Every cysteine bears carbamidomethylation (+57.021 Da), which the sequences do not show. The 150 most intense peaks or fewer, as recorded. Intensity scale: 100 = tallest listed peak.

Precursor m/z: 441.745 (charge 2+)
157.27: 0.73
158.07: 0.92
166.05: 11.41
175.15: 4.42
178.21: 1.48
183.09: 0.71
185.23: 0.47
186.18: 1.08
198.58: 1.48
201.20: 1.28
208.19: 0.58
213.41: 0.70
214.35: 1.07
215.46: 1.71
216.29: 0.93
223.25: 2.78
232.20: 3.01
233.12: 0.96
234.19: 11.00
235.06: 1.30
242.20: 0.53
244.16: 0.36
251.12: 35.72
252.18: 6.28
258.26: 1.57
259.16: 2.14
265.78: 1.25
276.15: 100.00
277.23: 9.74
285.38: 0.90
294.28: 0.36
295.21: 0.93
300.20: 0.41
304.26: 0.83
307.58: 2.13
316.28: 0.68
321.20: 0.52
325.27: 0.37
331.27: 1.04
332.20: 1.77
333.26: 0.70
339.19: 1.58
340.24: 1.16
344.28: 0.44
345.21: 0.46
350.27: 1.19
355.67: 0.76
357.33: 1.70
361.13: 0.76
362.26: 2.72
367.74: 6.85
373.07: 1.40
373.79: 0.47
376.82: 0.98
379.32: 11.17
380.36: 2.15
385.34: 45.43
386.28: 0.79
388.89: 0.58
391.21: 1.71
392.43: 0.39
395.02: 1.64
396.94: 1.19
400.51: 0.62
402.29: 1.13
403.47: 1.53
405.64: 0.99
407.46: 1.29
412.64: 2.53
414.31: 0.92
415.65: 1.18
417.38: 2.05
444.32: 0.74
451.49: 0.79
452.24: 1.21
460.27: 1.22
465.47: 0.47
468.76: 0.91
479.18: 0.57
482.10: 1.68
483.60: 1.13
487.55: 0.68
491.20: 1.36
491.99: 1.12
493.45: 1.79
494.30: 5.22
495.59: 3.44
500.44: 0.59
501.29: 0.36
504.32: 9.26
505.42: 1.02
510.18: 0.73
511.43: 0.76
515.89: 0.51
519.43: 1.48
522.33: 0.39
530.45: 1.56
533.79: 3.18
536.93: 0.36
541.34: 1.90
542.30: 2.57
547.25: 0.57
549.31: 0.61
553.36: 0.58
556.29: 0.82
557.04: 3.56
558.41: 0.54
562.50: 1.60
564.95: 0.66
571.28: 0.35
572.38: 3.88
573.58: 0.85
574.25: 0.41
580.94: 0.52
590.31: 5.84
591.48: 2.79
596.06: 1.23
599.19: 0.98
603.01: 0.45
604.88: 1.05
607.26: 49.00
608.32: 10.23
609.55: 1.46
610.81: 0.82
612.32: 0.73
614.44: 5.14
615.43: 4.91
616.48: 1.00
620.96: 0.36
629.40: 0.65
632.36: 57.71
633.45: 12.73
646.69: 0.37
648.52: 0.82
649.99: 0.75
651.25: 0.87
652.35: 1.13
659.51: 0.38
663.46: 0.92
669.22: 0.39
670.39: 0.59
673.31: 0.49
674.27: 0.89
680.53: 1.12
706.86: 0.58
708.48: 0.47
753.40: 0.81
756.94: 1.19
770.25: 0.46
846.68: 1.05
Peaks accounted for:
- 276.15: y2
- 632.36: y6
- 607.26: b6
- 385.34: y7^2
- 251.12: b2
- 633.45: y6 isotope
- 379.32: b4
- 234.19: b2-17
- 608.32: b6 isotope
- 504.32: y4
- 590.31: b6-17
- 494.30: b5
- 614.44: y6-18
- 175.15: y1
- 591.48: b6-17 isotope
- 223.25: a2
- 380.36: b4 isotope
- 259.16: y2-17
- 505.42: y4 isotope
Best hit: LHGADLTR, favoured, 75%; else LHGALDTR, outside chance, 25%
Two adjacent residues could be the other way round.
Observed mass: 881.475 Da

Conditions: Conditions of this sample: organism: Myxococcus xanthus; strain: DK1622; material: cell envelope. Proteins were cut into peptides with trypsin. MS instrument: LTQ Orbitrap Elite | fragmentation: CID. Fragment m/z values are accurate only to about 0.5.